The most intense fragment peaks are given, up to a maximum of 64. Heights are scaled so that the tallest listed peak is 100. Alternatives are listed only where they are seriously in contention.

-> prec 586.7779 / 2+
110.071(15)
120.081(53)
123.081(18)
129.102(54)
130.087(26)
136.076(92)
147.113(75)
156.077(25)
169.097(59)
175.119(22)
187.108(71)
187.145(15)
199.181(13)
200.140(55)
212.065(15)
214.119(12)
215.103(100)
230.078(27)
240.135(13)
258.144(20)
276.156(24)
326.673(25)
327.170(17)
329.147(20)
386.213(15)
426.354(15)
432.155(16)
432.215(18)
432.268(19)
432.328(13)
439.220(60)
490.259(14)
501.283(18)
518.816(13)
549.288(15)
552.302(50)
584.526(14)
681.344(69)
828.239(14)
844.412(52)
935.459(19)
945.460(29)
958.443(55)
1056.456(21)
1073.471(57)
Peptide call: VDNYELYEK
Estimated confidence: confident
Competing matches: none close
Modifications: none | Formula: C53H77N11O19 | Error: +1.3 ppm | Source protein: Cyclin-dependent kinase 9 (CDK9, P50750) | Location: 256-264 | Neutral mass: 1171.541 Da | Order taken from the database: none
Fragment annotation:
- 215.103: b2
- 136.076: imm(Y)
- 147.113: y1
- 187.108: a2
- 681.344: y5
- 439.220: y3
- 1073.471: y8
- 958.443: y7
- 129.102: y1-H2O
- 844.412: y6
- 552.302: y4
- 230.078: internal DN
- 130.087: y1-NH3
- 276.156: y2
- 1056.456: y8-NH3
- 329.147: b3
- 258.144: y2-H2O

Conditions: Material from Homo sapiens was analysed. Conditions of this sample: extract: multidrug inhibitor bead kinase enrichment; method: 2 m monolithic silica-C18 column, Q Exactive. Fragmentation: HCD.